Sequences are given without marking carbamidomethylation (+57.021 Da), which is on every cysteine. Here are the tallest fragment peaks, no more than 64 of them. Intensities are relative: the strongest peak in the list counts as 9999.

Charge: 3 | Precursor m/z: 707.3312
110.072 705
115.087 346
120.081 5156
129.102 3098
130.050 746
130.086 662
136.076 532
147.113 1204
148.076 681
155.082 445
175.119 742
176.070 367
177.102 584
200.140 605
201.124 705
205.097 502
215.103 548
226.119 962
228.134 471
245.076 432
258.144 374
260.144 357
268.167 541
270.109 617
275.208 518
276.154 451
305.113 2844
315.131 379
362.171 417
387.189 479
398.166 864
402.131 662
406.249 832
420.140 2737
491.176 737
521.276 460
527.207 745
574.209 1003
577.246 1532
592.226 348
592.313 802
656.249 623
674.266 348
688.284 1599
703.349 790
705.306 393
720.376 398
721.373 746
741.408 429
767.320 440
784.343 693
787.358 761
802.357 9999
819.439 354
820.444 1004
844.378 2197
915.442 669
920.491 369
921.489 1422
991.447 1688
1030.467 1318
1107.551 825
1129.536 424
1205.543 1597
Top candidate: KNSGADDVGFVDIPQGDEEK
Confidence: 99%
Lower-ranked matches: none
PTMs: none; Calculated mass: 2118.9706 Da; Error: +0.6 ppm; Measured neutral mass: 2118.972 Da; Termini: one end was not made by the enzyme; Order not shown by the fragments: K1-D7, G16-E18
Annotation: y1 at 147.113, y2 at 276.154, y5 at 577.246, y6 at 705.306, y7 at 802.357, y8 at 915.442, y9 at 1030.467, y10 at 1129.536, b7 at 688.284, b8 at 787.358, b9 at 844.378, b10 at 991.447, b12 at 1205.543, y1-H2O at 129.102, y1-NH3 at 130.086, y2-H2O at 258.144, y3-H2O at 387.189, y7-H2O at 784.343, b2-NH3 at 226.119, int. GF-CO at 177.102, int. GF at 205.097, int. DV at 215.103, int. DE at 245.076, int. FVD at 362.171, int. PQGD at 398.166, int. PQGDE at 527.207, int. PQGDEE at 656.249, immonium F at 120.081

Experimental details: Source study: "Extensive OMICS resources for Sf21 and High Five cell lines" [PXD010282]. Organisms in this study: Spodoptera frugiperda and Trichoplusia ni. The sample: strain: Sf21; material: cells; extract: tryptic peptides, high pH reversed-phase prefractionated; method: MaxQuant Andromeda peak list, HCD FTMS. The proteins had been digested by trypsin. The peak lists were processed by MaxQuant, which moves fragments of known charge to their 1+ m/z.